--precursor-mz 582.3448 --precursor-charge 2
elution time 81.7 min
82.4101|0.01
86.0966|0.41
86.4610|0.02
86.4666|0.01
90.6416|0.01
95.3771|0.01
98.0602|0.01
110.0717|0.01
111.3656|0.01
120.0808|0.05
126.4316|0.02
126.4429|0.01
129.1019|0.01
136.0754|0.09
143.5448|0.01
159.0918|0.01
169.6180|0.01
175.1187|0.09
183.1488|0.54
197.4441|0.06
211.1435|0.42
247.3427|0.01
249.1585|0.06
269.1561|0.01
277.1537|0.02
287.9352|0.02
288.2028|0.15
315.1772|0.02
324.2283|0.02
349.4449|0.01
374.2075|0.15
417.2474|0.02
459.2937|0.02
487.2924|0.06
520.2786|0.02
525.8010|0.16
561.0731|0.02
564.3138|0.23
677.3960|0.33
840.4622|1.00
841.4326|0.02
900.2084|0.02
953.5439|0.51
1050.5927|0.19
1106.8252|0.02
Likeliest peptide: IPLYLFEIR (almost certain, 99%)
PTMs: none
Chemical formula: C58H90N12O13
Theoretical neutral mass: 1162.6750 Da
Precursor mass error: +0.0 ppm
Explained intensity: 92%
Bonds covered: 8 of 8
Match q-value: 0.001
Taxon: Sordaria macrospora
Neutral mass: 1162.675 Da
Order taken from the database: none
Peak identities: y1 +R at 175.1187; y2 +I at 288.2028; y3 +E at 417.2474; y4 +F at 564.3138; y5 +L at 677.3960; y6 +Y at 840.4622; y7 +L at 953.5439; y8 +P at 1050.5927; y8^2 at 525.8010; b2 +IP at 211.1435; b3 +L at 324.2283; b4 +Y at 487.2924; a2 at 183.1488; a4 at 459.2937; LY-28 internal at 249.1585; LY internal at 277.1537; PLY internal at 374.2075; immonium L/I at 86.0966; immonium F at 120.0808; immonium Y at 136.0754

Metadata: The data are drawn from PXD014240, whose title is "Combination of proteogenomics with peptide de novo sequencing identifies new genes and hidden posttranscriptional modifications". Sample origin: Sordaria macrospora. Sample conditions: strain: R19027 (wild type); genotype: wild type; genome: PRJNA391581; material: mycelium; time: 7 days; medium: BMM liquid medium; method: trypsin digestion, pH 8. The peptides result from digestion with trypsin.